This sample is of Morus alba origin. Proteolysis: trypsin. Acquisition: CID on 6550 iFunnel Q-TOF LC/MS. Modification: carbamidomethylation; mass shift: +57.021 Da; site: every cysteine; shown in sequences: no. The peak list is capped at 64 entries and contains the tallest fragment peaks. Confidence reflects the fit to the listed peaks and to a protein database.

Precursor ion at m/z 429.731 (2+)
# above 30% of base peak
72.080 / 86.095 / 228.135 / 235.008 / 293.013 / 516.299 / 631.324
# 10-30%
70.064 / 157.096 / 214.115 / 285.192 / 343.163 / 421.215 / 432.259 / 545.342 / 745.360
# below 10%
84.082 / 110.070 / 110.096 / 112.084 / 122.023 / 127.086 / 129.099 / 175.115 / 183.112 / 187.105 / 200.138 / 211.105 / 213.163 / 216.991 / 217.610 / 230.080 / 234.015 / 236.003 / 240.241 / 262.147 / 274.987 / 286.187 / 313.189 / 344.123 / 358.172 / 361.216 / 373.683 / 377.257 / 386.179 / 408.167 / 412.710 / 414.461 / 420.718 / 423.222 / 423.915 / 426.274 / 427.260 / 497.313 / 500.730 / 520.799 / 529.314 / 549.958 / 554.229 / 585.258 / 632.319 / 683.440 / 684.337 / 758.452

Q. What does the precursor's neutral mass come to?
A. 857.447 Da, found by subtracting 1.00728 from the m/z and multiplying the difference by 2.

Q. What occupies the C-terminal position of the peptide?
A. Arginine (R).

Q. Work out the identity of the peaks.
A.
ion	m/z
y4	516.30
y5 +D	631.32
y6 +N	745.36
b2 +LN	228.14
b3 +D	343.16
b6 +PMI	684.34
b2-NH3	211.11
b5-NH3	554.23
a2	200.14
precursor-NH3^2+	421.22
imm(P)	70.06
imm(L/I)	86.10

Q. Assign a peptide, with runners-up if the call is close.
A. LNDPMIR
ID confidence: 0.95

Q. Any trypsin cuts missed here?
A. Missed sites: 0.

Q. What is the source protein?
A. NADH dehydrogenase [ubiquinone] iron-sulfur protein 1 (L484_004948, W9RU22, Morus notabilis), residues 348 to 354.

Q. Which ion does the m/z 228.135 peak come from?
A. What appears at m/z 228.135 is b2, namely the first 2 residues (LN), charge 1+.

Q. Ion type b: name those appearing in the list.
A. b2, b3 and b6.